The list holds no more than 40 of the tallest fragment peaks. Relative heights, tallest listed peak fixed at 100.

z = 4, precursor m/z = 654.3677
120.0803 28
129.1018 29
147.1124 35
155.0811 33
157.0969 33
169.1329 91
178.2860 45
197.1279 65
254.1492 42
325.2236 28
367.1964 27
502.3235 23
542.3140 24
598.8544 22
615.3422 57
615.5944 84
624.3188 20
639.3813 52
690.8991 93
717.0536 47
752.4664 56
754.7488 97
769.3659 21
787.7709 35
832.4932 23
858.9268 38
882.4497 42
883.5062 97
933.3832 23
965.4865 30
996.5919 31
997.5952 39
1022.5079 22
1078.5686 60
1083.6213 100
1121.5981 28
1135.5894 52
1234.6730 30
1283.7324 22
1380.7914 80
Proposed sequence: VGPVLSVSHGMGIPSISIMLHELIK
Reliability: confident
Modifications: none | Precursor mass error: +1.2 ppm | Matched intensity: 71% | Cleavages seen: 14 of 24 | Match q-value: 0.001 | Source protein: Uridine phosphorylase 1 (UPP1, Q16831) | Position in protein: 100-124 | Species: Homo sapiens | Stretches of unproven order: V1-G2, S6-I13, E22-I24
Fragment matches:
ion	m/z
y1	147.1124
y4	502.3235
y5	639.3813
y6	752.4664
y7	883.5062
y8	996.5919
y9	1083.6213
y9²⁺	542.3140
y10²⁺	598.8544
y11	1283.7324
y12	1380.7914
y12²⁺	690.8991
y20³⁺	717.0536
y21³⁺	754.7488
y22³⁺	787.7709
y23⁴⁺	615.3422
b2	157.0969
b3	254.1492
a2	129.1018
int. GP	155.0811
int. PV-CO	169.1329
int. PV	197.1279
y23⁴⁺ iso1	615.5944
y8 iso1	997.5952

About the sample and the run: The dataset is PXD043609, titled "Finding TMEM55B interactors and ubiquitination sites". The sample originates from Homo sapiens. The study asks how the lysosomal protein TMEM55B coordinates cellular responses to oxidative stress. GFP-tagged TMEM55B (wild type or the PPXY-motif mutant P66A) was immunoprecipitated from U2OS cells treated with or without sodium arsenite, and the interactors and ubiquitination sites of TMEM55B were identified by mass spectrometry. Digestion of the proteins employed trypsin. Tandem mass spectra were obtained on Orbitrap Fusion Lumos by means of HCD fragmentation.